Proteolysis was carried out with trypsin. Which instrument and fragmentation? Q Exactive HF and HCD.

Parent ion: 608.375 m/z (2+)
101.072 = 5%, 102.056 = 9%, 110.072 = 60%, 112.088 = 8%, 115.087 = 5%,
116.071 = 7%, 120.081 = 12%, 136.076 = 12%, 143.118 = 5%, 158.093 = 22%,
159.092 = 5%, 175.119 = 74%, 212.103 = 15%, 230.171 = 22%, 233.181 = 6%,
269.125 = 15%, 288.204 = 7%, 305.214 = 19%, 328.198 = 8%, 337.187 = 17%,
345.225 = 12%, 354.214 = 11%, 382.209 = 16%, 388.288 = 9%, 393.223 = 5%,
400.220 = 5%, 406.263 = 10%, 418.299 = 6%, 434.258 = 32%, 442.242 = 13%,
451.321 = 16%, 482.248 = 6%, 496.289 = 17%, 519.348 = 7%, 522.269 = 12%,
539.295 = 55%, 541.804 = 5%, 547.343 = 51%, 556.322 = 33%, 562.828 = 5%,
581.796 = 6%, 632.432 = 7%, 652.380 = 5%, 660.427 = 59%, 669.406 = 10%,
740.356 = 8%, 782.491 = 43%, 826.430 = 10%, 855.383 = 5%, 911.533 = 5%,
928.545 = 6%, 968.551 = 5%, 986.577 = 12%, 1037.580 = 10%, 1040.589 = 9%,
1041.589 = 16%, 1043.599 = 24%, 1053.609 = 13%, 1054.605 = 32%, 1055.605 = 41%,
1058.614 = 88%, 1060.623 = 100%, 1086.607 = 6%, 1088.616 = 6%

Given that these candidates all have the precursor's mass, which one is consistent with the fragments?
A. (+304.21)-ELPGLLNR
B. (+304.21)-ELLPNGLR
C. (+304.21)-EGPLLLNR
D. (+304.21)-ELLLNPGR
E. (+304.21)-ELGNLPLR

Answer: B, (+304.21)-ELLPNGLR. Per candidate, the matched b and y ions number 5 for A, 10 for B, 3 for C, 7 for D and 7 for E.

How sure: high, 99%
Peak labels: 175.119 [y1]; 288.204 [y2]; 345.225 [y3]; 556.322 [y5]; 669.406 [y6]; 782.491 [y7]; 434.258 [b1]; 547.343 [b2]; 660.427 [b3]; 928.545 [b6]; 158.093 [y1-NH3]; 328.198 [y3-NH3]; 442.242 [y4-NH3]; 539.295 [y5-NH3]; 652.380 [y6-NH3]; 406.263 [a1]; 519.348 [a2]; 632.432 [a3]; 269.125 [internal PNG]; 382.209 [internal LPNG]; 102.056 [immonium E]; 112.088 [immonium R-NH3]; 305.214 [tag ion]